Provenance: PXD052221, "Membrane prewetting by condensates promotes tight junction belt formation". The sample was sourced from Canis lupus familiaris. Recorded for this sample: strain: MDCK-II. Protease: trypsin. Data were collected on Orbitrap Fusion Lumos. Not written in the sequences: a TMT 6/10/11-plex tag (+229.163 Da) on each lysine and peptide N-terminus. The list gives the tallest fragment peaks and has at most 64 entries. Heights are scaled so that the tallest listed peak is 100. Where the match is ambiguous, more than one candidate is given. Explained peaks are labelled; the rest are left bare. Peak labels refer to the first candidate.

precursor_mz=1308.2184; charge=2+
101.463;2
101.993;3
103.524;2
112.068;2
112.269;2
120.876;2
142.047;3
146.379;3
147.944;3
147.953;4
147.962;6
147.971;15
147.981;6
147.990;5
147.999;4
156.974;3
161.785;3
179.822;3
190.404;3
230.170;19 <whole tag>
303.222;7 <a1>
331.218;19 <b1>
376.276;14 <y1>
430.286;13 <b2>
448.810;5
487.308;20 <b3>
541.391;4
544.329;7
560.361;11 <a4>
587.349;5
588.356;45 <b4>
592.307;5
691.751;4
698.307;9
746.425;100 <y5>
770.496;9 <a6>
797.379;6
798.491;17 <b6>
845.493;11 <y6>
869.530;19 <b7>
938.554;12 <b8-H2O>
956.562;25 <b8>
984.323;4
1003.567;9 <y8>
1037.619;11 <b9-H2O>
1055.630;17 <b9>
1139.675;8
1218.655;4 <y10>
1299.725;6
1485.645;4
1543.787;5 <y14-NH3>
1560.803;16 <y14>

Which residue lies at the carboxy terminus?
Lysine (K).

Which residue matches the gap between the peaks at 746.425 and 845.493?
The separation is 99.068, consistent with valine (V) at residue mass 99.068.

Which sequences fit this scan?
TVGTPIASVPGSTNTGTVPGSEK
Est. probability: 99%
Not ruled out: none

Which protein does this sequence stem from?
26S proteasome non-ATPase regulatory subunit 1 (PSMD1, A0A8C0P413), residues 270 to 292.

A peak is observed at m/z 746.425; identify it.
It is y5 at m/z 746.425: the last 5 residues (PGSEK), charge 1+.

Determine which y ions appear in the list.
y1, y5, y6, y8, y10 and y14.